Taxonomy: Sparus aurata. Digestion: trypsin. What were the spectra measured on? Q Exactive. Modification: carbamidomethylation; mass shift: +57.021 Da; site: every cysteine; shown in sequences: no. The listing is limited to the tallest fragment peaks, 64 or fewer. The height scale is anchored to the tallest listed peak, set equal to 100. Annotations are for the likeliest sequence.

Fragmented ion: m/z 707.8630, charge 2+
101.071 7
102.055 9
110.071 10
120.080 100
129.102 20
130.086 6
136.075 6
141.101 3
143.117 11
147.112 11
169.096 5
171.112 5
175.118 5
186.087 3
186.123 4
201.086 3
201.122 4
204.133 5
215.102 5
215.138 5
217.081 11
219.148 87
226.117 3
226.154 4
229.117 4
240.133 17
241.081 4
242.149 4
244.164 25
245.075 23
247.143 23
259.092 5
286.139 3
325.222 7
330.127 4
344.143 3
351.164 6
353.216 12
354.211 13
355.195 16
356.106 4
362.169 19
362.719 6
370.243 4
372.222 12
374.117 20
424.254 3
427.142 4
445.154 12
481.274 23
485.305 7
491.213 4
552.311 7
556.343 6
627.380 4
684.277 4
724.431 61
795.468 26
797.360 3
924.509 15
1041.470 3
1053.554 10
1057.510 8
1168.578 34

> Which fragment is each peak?
147.112 -> y1 +K; 244.164 -> y2 +P; 372.222 -> y3 +Q; 485.305 -> y4 +I; 556.343 -> y5 +A; 627.380 -> y6 +A; 724.431 -> y7 +P; 362.719 -> y7++; 795.468 -> y8 +A; 924.509 -> y9 +E; 1053.554 -> y10 +E; 1168.578 -> y11 +D; 247.143 -> b2 +FV; 362.169 -> b3 +D; 491.213 -> b4 +E; 129.102 -> y1-H2O; 130.086 -> y1-NH3; 226.154 -> y2-H2O; 354.211 -> y3-H2O; 355.195 -> y3-NH3; 219.148 -> a2; 141.101 -> AP-CO internal; 169.096 -> AP internal; 201.086 -> EA internal; 215.102 -> VD internal; 217.081 -> DE-CO internal; 226.117 -> QP internal; 240.133 -> APA internal; 241.081 -> EE-H2O internal; 242.149 -> IQ internal; 245.075 -> DE internal; 259.092 -> EE internal; 330.127 -> EEA internal; 344.143 -> VDE internal; 353.216 -> PAAI internal; 356.106 -> DEE-H2O internal; 374.117 -> DEE internal; 445.154 -> DEEA internal; 481.274 -> PAAIQ internal; 101.071 -> immonium Q; 102.055 -> immonium E; 120.080 -> immonium F

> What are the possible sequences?
- FVDEEAPAAIQPK	very high, 99%